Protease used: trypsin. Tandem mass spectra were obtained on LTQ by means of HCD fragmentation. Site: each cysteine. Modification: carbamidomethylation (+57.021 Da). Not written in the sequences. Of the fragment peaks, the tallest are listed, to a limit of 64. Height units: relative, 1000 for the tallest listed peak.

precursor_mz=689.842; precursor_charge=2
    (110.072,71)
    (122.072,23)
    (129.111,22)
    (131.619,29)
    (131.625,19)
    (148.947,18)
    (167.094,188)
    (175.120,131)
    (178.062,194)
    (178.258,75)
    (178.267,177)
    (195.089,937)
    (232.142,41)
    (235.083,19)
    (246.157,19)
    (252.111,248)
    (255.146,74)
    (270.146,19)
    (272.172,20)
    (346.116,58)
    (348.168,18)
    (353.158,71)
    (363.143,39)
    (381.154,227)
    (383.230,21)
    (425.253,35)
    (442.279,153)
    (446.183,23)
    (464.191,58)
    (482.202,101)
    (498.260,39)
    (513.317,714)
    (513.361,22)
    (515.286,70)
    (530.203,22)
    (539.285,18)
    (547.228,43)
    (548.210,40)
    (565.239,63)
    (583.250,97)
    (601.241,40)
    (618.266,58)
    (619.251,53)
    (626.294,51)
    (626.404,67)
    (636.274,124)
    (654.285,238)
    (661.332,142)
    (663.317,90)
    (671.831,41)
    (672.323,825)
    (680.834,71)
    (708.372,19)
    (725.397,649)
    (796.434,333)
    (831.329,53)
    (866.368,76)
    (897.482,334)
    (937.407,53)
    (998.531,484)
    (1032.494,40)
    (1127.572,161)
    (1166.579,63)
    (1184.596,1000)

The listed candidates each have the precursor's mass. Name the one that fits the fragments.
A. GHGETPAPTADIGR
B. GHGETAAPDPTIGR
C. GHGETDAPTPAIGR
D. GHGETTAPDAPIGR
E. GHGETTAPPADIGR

D
Series b and y, matched ions: 11 for A, 11 for B, 13 for C, 19 for D and 15 for E.

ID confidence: near certain, 99%
Interpreted peaks: 110.07 immonium H, 167.09 a2, 175.12 y1, 195.09 b2, 232.14 y2, 252.11 b3, 270.15 TAP internal, 353.16 a4, 363.14 b4-H2O, 381.15 b4, 425.25 y4-NH3, 442.28 y4, 464.19 b5-H2O, 482.20 b5, 513.32 y5, 565.24 b6-H2O, 583.25 b6, 626.29 a7, 636.27 b7-H2O, 654.29 b7, 661.33 y13++, 680.83 precursor-H2O++, 708.37 y7-NH3, 725.40 y7, 796.43 y8, 866.37 b9, 897.48 y9, 937.41 b10, 998.53 y10, 1127.57 y11, 1166.58 y12-H2O, 1184.60 y12